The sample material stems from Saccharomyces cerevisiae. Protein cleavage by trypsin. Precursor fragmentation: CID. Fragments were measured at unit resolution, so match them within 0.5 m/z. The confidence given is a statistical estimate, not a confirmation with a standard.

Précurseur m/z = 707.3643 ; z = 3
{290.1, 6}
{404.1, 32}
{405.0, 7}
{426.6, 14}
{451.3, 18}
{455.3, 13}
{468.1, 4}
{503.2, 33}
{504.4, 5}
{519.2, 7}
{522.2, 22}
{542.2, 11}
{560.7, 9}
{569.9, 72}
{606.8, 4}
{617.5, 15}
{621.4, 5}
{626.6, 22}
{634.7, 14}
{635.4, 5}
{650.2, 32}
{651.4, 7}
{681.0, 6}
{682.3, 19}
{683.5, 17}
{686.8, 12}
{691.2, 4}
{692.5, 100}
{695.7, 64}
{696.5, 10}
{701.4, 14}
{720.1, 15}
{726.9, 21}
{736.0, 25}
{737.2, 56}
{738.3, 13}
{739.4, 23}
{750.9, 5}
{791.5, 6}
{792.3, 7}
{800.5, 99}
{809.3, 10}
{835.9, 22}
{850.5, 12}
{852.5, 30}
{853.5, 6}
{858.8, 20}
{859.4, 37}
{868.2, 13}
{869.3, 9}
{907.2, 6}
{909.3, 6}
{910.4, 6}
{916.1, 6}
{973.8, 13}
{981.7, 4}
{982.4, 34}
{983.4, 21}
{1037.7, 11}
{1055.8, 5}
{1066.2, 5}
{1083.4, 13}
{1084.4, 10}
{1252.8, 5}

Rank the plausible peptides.
1. (+304.21)-YTIGLGQTNMSFVNDR: 99%

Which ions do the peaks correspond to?
290.1 (y2), 404.1 (y3), 503.2 (y4), 650.2 (y5), 737.2 (y6), 868.2 (y7), 982.4 (y8), 1083.4 (y9), 542.2 (y9^2), 634.7 (y11^2), 691.2 (y12^2), 720.1 (y13^2), 468.1 (b1), 739.4 (b4), 852.5 (b5), 426.6 (b5^2), 455.3 (b6^2), 569.9 (b8^2), 692.5 (b10^2), 736.0 (b11^2), 809.3 (b12^2), 859.4 (b13^2), 916.1 (b14^2), 973.8 (b15^2), 683.5 (b10-H2O^2), 726.9 (b11-H2O^2), 800.5 (b12-H2O^2), 682.3 (b3 or y12-H2O^2), 701.4 (prec-H2O^3), 405.0 (y3 iso1), 504.4 (y4 iso1), 651.4 (y5 iso1), 738.3 (y6 iso1), 853.5 (b5 iso1), 869.3 (y7 iso1), 983.4 (y8 iso1), 1084.4 (y9 iso1)